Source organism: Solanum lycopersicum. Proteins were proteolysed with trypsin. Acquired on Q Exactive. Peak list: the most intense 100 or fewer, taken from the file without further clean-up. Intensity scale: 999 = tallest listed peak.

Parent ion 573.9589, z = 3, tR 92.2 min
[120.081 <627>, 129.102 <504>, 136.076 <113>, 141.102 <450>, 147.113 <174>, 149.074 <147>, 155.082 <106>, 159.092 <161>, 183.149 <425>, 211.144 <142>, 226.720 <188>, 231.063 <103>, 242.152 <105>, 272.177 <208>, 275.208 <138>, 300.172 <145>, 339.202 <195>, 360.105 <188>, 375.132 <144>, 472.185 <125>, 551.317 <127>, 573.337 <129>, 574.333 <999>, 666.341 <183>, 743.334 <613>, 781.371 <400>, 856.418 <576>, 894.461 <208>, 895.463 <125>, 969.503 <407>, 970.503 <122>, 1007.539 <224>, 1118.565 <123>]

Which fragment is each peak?
  147.113 y(1) +K
  275.208 y(2) +K
  551.317 y(4) +EF
  666.341 y(5) +D
  781.371 y(6) +D
  894.461 y(7) +I
  1007.539 y(8) +L
  375.132 b(3) +MQD
  472.185 b(4) +P
  129.102 y(1)-18
  1118.565 y(9)-17
  339.202 int(PLQ)
  360.105 int(DDE)
  120.081 immonium F
  895.463 y(7) isotope

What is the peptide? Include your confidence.
MQDPLQLIDDEFKK (prob. 99%)

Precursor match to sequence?
Since the calculated m/z is 573.9589, the error works out to 0.0 ppm.

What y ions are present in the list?
y1, y2, y4, y5, y6, y7 and y8.

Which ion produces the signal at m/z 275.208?
The ion at m/z 275.208 is y(2), corresponding to the last 2 residues (KK), charge 1+.